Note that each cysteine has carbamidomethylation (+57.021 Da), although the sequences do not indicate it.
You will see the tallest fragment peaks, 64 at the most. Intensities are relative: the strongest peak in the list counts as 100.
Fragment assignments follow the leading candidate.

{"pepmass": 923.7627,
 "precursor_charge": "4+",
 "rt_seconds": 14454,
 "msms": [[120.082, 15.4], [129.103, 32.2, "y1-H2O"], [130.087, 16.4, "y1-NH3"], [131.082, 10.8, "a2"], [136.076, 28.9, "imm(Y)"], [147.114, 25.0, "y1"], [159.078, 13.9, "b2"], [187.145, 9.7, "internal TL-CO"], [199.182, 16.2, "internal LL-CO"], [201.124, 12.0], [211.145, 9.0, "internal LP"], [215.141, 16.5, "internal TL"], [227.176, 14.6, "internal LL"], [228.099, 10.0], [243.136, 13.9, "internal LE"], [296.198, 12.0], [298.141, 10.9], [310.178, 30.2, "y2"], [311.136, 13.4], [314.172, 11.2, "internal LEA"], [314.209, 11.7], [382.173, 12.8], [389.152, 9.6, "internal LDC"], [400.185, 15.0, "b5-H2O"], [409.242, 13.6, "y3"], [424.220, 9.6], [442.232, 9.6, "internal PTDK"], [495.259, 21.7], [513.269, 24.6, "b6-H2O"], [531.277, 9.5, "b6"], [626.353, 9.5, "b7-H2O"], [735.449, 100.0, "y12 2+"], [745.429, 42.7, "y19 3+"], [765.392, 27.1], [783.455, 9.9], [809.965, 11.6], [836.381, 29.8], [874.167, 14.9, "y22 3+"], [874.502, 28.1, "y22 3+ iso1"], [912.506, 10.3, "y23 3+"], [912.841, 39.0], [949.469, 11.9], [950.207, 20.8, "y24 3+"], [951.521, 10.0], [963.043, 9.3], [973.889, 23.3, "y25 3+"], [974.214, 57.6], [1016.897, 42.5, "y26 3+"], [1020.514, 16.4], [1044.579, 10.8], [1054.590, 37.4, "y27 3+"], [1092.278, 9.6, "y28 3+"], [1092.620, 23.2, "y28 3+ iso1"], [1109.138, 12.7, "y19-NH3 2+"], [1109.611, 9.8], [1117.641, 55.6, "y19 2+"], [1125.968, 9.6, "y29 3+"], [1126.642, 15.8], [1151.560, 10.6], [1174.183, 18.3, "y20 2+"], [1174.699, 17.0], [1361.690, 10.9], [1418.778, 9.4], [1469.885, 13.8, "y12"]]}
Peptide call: ASGTTLLEALDCILPPTRPTDKPLRLPLQDVYK
ID confidence: good, 90%
Mods: only the fixed ones | Bonds covered: 15 of 32 | Observed mass: 3691.022 Da | Residues the ladder does not order: A1-S2, G3-T4, C12-I13, P15-D21, K22-D30

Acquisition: Sample source (organism): Homo sapiens. The sample: material: cell line; strain: IOSE397. Fragment ions were generated by HCD.